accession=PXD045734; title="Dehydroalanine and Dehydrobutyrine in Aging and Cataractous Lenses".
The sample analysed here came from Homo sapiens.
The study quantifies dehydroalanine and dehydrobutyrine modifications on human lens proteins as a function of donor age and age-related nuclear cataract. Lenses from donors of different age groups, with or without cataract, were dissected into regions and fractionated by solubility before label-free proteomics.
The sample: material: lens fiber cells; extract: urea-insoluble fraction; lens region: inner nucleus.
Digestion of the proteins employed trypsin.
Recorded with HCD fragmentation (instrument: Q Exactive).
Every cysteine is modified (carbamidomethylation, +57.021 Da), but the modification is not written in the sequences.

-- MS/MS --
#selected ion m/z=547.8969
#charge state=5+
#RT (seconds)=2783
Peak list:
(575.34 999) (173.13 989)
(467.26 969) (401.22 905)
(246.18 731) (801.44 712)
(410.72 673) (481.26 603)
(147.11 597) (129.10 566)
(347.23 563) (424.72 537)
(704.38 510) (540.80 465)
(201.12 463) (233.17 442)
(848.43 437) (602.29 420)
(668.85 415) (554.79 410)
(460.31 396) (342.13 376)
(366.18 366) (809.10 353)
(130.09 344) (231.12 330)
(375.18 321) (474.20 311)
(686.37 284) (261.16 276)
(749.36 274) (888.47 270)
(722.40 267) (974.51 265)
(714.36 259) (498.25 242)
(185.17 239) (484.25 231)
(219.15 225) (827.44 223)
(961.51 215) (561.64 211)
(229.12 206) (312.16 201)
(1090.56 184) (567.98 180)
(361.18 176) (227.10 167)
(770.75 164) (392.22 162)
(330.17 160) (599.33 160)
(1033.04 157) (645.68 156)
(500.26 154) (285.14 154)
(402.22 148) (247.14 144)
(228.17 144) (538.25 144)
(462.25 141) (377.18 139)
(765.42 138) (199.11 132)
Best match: SDRDKFVIFLDVKHFSPEDLTVK
Match probability: 0.99
Could also be: -
Elemental formula: C126H195N31O37 | Intensity explained: 75% | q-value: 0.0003 | Species: Homo sapiens | Order taken from the database: S1-D4, L10-D11, V12-F15
Annotation:
147.11: y1+
246.18: y2+
347.23: y3+
460.31: y4+
575.34: y5+
704.38: y6+
801.44: y7+
401.22: y7++
888.47: y8+
467.26: y12+++
474.20: b4+
602.29: b5+
749.36: b6+
375.18: b6++
848.43: b7+
424.72: b7++
961.51: b8+
481.26: b8++
554.79: b9++
668.85: b11++
645.68: b16+++
129.10: y1-H2O+
130.09: y1-NH3+
228.17: y2-H2O+
686.37: y6-H2O+
392.22: y7-H2O++
366.18: b6-H2O++
173.13: int. TV-CO
199.11: int. PE-CO
201.12: int. TV
219.15: int. FV-CO
227.10: int. PE
229.12: int. LD
233.17: int. IF-CO
247.14: int. FV
261.16: int. IF
285.14: int. HF
312.16: int. DLT-H2O
330.17: int. DLT
342.13: int. PED
500.26: int. KHFS